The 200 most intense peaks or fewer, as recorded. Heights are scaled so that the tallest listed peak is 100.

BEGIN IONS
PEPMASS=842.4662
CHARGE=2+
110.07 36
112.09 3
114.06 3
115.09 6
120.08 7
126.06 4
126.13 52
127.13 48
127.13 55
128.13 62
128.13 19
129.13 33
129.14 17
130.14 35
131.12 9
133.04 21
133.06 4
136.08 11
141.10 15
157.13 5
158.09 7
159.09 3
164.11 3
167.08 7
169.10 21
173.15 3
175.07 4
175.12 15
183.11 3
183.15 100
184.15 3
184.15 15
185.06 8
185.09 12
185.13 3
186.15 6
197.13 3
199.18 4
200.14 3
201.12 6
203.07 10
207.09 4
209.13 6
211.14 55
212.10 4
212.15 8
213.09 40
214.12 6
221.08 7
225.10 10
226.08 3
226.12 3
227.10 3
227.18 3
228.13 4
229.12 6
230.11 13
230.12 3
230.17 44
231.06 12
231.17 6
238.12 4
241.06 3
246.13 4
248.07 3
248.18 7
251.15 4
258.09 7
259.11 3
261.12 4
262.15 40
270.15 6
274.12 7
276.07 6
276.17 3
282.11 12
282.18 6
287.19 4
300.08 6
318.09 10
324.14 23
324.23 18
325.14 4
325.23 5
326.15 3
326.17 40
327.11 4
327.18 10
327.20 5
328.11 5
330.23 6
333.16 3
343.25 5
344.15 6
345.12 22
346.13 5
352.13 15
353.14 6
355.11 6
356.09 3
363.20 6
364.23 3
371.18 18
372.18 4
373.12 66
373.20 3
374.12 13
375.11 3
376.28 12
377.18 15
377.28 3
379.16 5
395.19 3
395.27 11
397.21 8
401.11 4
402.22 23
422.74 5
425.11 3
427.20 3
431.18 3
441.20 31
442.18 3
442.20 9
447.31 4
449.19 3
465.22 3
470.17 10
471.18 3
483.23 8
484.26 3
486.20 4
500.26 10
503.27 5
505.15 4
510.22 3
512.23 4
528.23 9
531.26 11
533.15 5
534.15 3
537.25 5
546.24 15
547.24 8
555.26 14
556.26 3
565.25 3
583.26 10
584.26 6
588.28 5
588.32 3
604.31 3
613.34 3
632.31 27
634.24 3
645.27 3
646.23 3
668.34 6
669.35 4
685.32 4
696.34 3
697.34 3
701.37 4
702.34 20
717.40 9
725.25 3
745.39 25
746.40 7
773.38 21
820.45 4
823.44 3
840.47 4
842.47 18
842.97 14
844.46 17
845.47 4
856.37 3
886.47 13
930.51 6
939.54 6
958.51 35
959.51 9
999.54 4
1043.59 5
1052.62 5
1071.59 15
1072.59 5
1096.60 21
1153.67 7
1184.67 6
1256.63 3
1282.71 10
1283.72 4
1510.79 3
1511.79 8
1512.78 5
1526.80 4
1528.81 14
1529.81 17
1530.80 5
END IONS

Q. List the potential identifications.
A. [+229.1629]-GN[+0.9840]ETIVNLIHSTR
Estimated confidence: 99%

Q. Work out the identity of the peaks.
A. 175.12 y1+, 276.17 y2+, 363.20 y3+, 500.26 y4+, 613.34 y5+, 840.47 y7+, 939.54 y8+, 1052.62 y9+, 1153.67 y10+, 1282.71 y11+, 287.19 b1+, 402.22 b2+, 531.26 b3+, 632.31 b4+, 745.39 b5+, 844.46 b6+, 958.51 b7+, 1071.59 b8+, 1184.67 b9+, 158.09 y1-NH3+, 483.23 y4-NH3+, 823.44 y7-NH3+, 503.27 a3+, 604.31 a4+, 717.40 a5+, 930.51 a7+, 1043.59 a8+, 842.47 p++, 326.15 HST internal, 327.20 IVN internal, 328.11 N[+0.9840]ET-H2O internal, 346.13 N[+0.9840]ET internal, 364.23 LIH internal, 110.07 H immonium, 112.09 R-NH3 immonium, 230.17 intact tag, 126.13 reporter ion, 127.13 reporter ion, 127.13 reporter ion, 128.13 reporter ion, 128.13 reporter ion, 129.13 reporter ion, 129.14 reporter ion, 130.14 reporter ion, 231.17 intact tag M+1, 746.40 b5+ M+1, 842.97 p++ M+1, 845.47 b6+ M+1, 959.51 b7+ M+1, 1072.59 b8+ M+1, 1283.72 y11+ M+1

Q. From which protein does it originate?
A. Carboxypeptidase E (Cpe, Q00493), residues 138 to 150.

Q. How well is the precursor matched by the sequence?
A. The expected m/z is 842.4650, making the error +1.4 ppm.

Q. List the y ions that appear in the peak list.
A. y1, y2, y3, y4, y5, y7, y8, y9, y10 and y11.

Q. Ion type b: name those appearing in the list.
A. b1, b2, b3, b4, b5, b6, b7, b8 and b9.